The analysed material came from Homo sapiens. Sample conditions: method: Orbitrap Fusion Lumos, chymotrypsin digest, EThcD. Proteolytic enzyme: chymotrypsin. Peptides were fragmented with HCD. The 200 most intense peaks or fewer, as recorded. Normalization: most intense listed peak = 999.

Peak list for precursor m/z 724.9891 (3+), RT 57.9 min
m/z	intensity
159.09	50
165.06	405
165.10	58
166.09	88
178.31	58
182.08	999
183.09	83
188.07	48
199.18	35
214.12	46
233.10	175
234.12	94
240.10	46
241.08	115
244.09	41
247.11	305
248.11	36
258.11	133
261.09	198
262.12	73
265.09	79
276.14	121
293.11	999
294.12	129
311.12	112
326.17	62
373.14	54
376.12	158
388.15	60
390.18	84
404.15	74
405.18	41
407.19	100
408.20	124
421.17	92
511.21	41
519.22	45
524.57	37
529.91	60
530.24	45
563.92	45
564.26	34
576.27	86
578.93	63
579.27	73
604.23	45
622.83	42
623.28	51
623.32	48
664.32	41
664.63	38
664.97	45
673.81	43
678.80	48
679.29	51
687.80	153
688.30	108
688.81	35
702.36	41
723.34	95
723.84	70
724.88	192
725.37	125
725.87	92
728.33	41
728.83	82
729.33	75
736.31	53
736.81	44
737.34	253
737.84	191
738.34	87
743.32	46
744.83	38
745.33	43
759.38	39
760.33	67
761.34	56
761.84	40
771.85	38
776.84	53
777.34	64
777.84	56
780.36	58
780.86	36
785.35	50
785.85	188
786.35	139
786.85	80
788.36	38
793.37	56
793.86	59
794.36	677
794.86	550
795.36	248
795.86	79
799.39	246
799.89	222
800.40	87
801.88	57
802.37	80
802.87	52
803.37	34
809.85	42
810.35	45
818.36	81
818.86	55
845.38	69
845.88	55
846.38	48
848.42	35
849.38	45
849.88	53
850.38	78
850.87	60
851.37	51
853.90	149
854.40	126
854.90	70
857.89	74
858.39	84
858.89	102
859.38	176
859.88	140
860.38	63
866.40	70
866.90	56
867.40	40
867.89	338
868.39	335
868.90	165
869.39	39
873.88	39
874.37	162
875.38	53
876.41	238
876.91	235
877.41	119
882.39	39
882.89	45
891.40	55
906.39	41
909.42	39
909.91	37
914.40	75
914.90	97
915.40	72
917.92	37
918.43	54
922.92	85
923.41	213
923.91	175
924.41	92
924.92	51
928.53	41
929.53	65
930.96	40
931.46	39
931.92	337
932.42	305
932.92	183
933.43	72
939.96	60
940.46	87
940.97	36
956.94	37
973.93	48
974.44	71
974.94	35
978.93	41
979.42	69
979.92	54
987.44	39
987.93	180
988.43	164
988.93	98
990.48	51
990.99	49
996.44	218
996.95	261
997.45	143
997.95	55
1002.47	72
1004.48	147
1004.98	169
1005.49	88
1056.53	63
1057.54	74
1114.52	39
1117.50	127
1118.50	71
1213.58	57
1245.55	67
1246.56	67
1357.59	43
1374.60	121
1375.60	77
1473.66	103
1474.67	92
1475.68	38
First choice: MEDLDRNKDQEVNFQEY (0.99)
Calculated monoisotopic mass: 2171.9430 Da | Mass error: +1.2 ppm | Explained intensity: 58% | Bonds covered: 14 of 16 | From protein: Protein S100-A6 (S100A6, P06703) | Organism: Homo sapiens | Neutral mass: 2171.945 Da | Residues whose order the peaks leave open: M1-E2, L4-D5
Peak assignments:
182.08,y1
183.09,y1 13C
214.12,internal VN
233.10,a2
234.12,internal NF-CO
240.10,internal QE-H2O
244.09,internal DQ
258.11,internal QE
261.09,b2
262.12,internal NF
276.14,internal FQ
293.11,y2-H2O
294.12,y2-H2O 13C
311.12,y2
373.14,internal DQE
376.12,b3
390.18,internal NFQ
405.18,internal FQE
421.17,y3-H2O
519.22,internal NFQE
604.23,b5
623.28,b10++
678.80,b11-H2O++
679.29,b11-NH3++
687.80,b11++
688.30,b11++ 13C
688.81,b11++ 13C2
728.33,b12-H2O++
737.34,b12++
737.84,b12++ 13C
738.34,b12++ 13C2
760.33,b6
761.34,b6 13C
785.35,b13-H2O++
785.85,b13-NH3++
786.35,b13-NH3++ 13C
786.85,b13-NH3++ 13C2
794.36,b13++
794.86,b13++ 13C
795.36,b13++ 13C2
795.86,b13++ 13C3
846.38,a7
858.89,b14-H2O++
859.38,b14-NH3++
859.88,b14-NH3++ 13C
860.38,b14-NH3++ 13C2
867.89,b14++
868.39,b14++ 13C
868.90,b14++ 13C2
869.39,b14++ 13C3
874.37,b7
875.38,b7 13C
922.92,b15-H2O++
923.41,b15-NH3++
923.91,b15-NH3++ 13C
924.41,b15-NH3++ 13C2
924.92,b15-NH3++ 13C3
931.92,b15++
932.42,b15++ 13C
932.92,b15++ 13C2
933.43,b15++ 13C3
956.94,y15++
987.44,b16-H2O++
987.93,b16-NH3++
988.43,b16-NH3++ 13C
988.93,b16-NH3++ 13C2
996.44,b16++
996.95,b16++ 13C
997.45,b16++ 13C2
997.95,b16++ 13C3
1002.47,b8
1117.50,b9
1118.50,b9 13C
1245.55,b10
1246.56,b10 13C
1374.60,b11
1375.60,b11 13C
1473.66,b12
1474.67,b12 13C
1475.68,b12 13C2